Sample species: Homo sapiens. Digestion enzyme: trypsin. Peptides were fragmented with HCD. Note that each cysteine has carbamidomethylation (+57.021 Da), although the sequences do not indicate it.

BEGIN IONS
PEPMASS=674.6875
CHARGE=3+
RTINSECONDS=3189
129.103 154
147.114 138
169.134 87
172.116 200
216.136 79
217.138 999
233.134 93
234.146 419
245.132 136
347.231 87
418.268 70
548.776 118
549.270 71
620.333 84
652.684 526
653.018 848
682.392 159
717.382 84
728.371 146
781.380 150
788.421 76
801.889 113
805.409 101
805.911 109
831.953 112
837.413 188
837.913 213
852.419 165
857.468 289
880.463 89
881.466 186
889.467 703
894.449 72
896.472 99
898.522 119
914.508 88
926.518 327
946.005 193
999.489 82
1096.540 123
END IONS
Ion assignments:
  147.114 y1
  234.146 y2
  347.231 y3
  418.268 y4
  781.380 y7
  852.419 y8
  999.489 y9
  1096.540 y10
  548.776 y10++
  831.953 y15++
  889.467 y16++
  946.005 y17++
  245.132 b2
  926.518 b8
  129.103 y1-H2O
  216.136 y2-H2O
  717.382 y7-CH4SO
  788.421 y8-CH4SO
  857.468 y16-CH4SO++
  880.463 y16-H2O++
  217.138 a2
  898.522 a8
Top candidate: MIDTLRPVPFASEM[+15.9949]AISK, probability 99%
Modifications: oxidation on M14; Elemental formula: C89H148N22O27S2; Theoretical neutral mass: 2021.0326 Da; Bond coverage: 11 of 17; Species: Homo sapiens; Observed mass: 2021.041 Da; Order not fixed by the main ion series: T4-V8, S12-M14